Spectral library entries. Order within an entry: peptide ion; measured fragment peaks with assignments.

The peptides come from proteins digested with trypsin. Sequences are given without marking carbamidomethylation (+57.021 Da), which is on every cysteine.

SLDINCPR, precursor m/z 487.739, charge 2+
173.127 28 a2
201.123 15 b2
229.119 2 LD internal
244.170 1
255.147 4 y2-NH3
272.181 4
316.151 16 b3
330.173 2 y5++
360.168 1
387.690 1
401.241 3 a4
429.230 4 b4
432.202 8 y3
529.238 1
543.285 2 b5
546.248 39 y4
562.299 6
618.335 1
659.324 28 y5
669.312 1
671.350 2
690.367 4
724.299 1
756.358 2 y6-H2O
757.321 2 y6-NH3
774.360 100 y6
789.435 1
844.380 1
887.468 2
956.476 3
974.480 28 prec
How sure: 0.99

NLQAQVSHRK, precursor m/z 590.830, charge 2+
130.082 1
200.141 3 a2
228.133 2 b2
310.121 1
323.178 1
341.185 1
355.044 1
356.199 4 b3
410.200 1 b4-NH3
427.221 3
440.258 1
477.268 2 y8++
526.778 2
527.305 7 y4
538.279 2
564.763 4
582.318 3 prec-NH3++
616.254 1
626.383 6 y5
627.362 1
654.337 2
726.305 1
754.440 5 y6
755.416 2
765.425 1
807.427 2
808.400 1
825.467 12 y7
936.494 3 y8-NH3
953.529 8 y8
1066.636 2
1076.590 2
1180.651 100 prec
How sure: 0.99